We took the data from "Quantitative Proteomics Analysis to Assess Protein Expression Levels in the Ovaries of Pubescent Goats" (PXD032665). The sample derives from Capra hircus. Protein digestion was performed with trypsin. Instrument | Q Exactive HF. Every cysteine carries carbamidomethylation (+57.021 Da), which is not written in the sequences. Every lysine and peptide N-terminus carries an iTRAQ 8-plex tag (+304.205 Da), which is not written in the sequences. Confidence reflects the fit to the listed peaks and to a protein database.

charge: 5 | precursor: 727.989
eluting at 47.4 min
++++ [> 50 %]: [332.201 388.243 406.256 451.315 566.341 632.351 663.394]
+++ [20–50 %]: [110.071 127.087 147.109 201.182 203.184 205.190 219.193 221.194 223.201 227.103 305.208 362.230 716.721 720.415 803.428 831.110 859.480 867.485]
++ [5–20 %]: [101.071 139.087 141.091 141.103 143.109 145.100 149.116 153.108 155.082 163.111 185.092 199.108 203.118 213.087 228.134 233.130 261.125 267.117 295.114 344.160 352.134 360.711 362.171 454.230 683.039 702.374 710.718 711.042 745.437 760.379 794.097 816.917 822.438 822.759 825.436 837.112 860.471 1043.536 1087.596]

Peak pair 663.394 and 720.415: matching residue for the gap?
The observed gap, 57.021, agrees with the residue mass of glycine (G), 57.021.

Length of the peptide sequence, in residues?
Length: 23 residues.

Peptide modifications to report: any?
Yes. Modification entry: oxidation on M18.

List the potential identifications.
TPELNLDQFHDKTPYTIM(+15.99)FGPDK
Assignment confidence: confident, 99%
Other possibilities: -

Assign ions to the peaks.
101.071 immonium Q | 110.071 immonium H | 127.087 GP-28 internal | 155.082 GP internal | 185.092 PD-28 internal | 199.108 TP internal | 213.087 PD internal | 227.103 PE internal | 228.134 LN internal | 261.125 PY internal | 332.201 y(3)^2+ | 344.160 TPY-18 internal | 360.711 y(4)^2+ | 362.171 TPY internal | 406.256 b(1) | 451.315 y(1) | 454.230 PELN internal | 566.341 y(2) | 632.351 b(3) | 663.394 y(3) | 683.039 b(12)^3+ | 716.721 b(13)^3+ | 720.415 y(4) | 745.437 b(4) | 803.428 b(15)^3+ | 837.112 b(16)^3+ | 859.480 b(5) | 867.485 y(5) | 1087.596 b(7)

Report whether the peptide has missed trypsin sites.
1 skipped, after K12.

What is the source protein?
Calnexin (CANX, A0A452DM15), residues 172 to 194; number of other genes with the same peptide: 1.